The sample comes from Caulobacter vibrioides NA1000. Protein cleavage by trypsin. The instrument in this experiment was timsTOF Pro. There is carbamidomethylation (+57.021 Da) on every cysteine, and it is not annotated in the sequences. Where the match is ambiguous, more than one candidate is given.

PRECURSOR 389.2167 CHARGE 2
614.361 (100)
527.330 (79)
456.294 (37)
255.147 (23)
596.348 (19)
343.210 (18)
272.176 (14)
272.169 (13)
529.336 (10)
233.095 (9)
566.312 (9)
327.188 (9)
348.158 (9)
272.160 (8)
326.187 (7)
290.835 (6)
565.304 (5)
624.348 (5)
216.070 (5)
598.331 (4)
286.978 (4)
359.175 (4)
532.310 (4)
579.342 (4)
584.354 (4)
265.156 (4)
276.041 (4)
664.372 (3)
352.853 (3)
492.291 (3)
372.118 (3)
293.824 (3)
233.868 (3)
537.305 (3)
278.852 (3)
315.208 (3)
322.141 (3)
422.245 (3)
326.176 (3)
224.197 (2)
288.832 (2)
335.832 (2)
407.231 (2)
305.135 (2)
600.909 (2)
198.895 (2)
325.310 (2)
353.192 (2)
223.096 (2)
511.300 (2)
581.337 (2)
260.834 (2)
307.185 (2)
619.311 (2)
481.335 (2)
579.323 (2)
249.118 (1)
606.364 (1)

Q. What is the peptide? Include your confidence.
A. YSALAPR - 0.99

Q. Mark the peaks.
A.
614.361	y6
527.330	y5
456.294	y4
255.147	y2-NH3
596.348	y6-H2O
343.210	y3
272.169	y2
233.095	b2-H2O
272.160	internal SAL
326.187	y3-NH3
322.141	b3

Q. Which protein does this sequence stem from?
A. Translation initiation factor IF-2 (infB, Q9AC25), residues 296 to 302.

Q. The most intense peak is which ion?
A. The ion observed at m/z 614.361 is y6. It represents the last 6 residues (SALAPR), charge 1+.